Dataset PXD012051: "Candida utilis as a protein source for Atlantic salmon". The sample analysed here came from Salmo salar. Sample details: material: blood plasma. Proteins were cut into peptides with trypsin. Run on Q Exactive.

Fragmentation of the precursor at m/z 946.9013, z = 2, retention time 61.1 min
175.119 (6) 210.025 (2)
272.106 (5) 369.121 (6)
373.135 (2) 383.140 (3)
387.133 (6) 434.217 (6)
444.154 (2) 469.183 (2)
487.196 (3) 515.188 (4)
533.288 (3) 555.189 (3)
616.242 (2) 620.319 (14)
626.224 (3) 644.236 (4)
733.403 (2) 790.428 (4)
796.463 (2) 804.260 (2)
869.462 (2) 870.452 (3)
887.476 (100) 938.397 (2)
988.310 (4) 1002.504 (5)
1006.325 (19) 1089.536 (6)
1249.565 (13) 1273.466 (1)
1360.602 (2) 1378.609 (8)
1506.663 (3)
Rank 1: C[Pyro-carbamidomethyl]KDGAEC[Carbamidomethyl]SDPGLSVC[Carbamidomethyl]VR
Estimated confidence: likely, 75%
Not ruled out: other [long shot, 25%]
Neutral mass: 1891.788 Da
Explained peaks:
m/z 887.476: y8
m/z 1006.325: b9
m/z 620.319: y5
m/z 1249.565: y11
m/z 1378.609: y12
m/z 387.133: b3
m/z 175.119: y1
m/z 434.217: y3
m/z 1089.536: y10
m/z 369.121: b3-H2O
m/z 272.106: b2
m/z 1002.504: y9
m/z 644.236: b6
m/z 515.188: b5
m/z 790.428: y7
m/z 988.310: b9-H2O
m/z 533.288: y4
m/z 487.196: a5
m/z 870.452: y8-NH3
m/z 626.224: b6-H2O
m/z 1506.663: y14
m/z 373.135: internal DGAE
m/z 616.242: a6
m/z 804.260: b7
m/z 444.154: b4
m/z 733.403: y6
m/z 869.462: y8-H2O
m/z 1360.602: y12-H2O